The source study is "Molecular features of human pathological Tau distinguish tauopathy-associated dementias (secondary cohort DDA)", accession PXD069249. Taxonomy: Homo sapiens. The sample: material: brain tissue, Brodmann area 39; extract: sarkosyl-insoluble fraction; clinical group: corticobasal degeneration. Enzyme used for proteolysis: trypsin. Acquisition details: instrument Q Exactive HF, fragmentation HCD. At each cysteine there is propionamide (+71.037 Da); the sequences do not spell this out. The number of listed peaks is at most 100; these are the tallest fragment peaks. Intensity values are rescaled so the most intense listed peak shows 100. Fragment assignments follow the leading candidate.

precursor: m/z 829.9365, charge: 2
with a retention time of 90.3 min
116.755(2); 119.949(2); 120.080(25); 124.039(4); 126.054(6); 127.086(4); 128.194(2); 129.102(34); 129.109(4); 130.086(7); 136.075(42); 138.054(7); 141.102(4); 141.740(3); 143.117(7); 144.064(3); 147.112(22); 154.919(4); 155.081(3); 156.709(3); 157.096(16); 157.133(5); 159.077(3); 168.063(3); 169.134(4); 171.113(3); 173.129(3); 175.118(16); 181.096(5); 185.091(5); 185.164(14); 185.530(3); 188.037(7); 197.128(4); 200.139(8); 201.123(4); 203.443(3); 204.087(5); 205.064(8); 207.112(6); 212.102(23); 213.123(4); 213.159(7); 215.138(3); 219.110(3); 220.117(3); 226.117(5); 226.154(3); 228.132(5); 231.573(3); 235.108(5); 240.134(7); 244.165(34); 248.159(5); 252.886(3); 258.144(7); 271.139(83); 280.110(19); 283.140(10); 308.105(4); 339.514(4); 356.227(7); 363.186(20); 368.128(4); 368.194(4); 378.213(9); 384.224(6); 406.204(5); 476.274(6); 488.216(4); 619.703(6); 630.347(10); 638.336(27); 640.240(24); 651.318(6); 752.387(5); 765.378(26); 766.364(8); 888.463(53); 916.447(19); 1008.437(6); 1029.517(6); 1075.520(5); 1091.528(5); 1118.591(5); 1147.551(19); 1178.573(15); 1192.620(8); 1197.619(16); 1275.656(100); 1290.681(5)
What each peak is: y1 at 147.112, y3 at 363.186, y6 at 630.347, y13 at 1275.656, y13^2 at 638.336, b2 at 157.096, b3 at 271.139, b4 at 384.224, b10 at 916.447, b11 at 1029.517, b13 at 1197.619, y1-NH3 at 130.086, y2-H2O at 258.144, a2 at 129.102, a4 at 356.227, internal PGA at 226.117
Proposed peptides:
#1 GVNLPGAAVDLPAVSEK plus a sodium ion in place of a proton (+21.982 Da), site not determined (0.90)
Protein match: Pyruvate kinase PKM (PKM, P14618)
Residues: 208-224
Taxon: Homo sapiens
Measured neutral mass: 1657.858 Da